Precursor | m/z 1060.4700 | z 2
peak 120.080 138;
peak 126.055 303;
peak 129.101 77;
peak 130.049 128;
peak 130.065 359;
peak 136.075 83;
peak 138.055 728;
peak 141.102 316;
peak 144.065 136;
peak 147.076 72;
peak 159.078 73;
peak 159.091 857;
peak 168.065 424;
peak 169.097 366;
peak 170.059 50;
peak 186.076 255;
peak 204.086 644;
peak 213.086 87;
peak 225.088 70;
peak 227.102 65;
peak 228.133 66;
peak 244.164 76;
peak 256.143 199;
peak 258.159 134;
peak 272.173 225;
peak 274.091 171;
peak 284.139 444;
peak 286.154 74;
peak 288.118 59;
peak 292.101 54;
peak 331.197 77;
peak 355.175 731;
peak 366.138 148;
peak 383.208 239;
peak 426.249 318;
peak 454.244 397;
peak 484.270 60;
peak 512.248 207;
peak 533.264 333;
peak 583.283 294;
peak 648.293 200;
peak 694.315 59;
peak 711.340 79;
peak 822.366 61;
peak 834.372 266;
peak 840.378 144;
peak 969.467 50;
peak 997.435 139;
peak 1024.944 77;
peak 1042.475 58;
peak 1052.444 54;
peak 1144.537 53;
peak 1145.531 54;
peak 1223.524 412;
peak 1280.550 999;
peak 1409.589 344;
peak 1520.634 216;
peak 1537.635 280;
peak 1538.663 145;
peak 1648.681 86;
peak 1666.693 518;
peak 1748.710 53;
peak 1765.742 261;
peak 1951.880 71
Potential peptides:
  APWVEQEGPEYWDRETQ (99%)
Chemical formula: C95H130N24O32
Precursor error: -1.3 ppm
Share of listed intensity explained: 66%
Protein match: HLA class I histocompatibility antigen, C alpha chain (HLA-C, P10321)
Position in protein: 73-89
Protein's organism: Homo sapiens
Stretches of unproven order: P9-E10, R14-T16
What each peak is:
* 130.049 = y1-NH3+
* 136.075 = Imm-Y
* 141.102 = a2+
* 147.076 = y1+
* 159.091 = Imm-W
* 169.097 = b2+
* 227.102 = int. PE
* 256.143 = int. PW-CO
* 258.159 = int. WV-CO
* 284.139 = int. PW
* 286.154 = int. WV
* 355.175 = b3+
* 383.208 = int. PWV
* 426.249 = a4+
* 454.244 = b4+
* 512.248 = int. PWVE
* 533.264 = y4+
* 583.283 = b5+
* 648.293 = y5+
* 694.315 = b6-NH3+
* 711.340 = b6+
* 822.366 = b7-H2O+
* 834.372 = y6+
* 840.378 = b7+
* 997.435 = y7+
* 1024.944 = y16++
* 1223.524 = y9+
* 1280.550 = y10+
* 1409.589 = y11+
* 1520.634 = y12-NH3+
* 1537.635 = y12+
* 1648.681 = y13-H2O+
* 1666.693 = y13+
* 1748.710 = y14-NH3+
* 1765.742 = y14+

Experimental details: The specimen is from Homo sapiens. Sample conditions: material: urine; clinical group: healthy; extract: protein fraction (ultrafiltration retentate, digested); fraction: fraction 3-5; method: LC-MS/MS, Q Exactive. How were the ions fragmented? By HCD.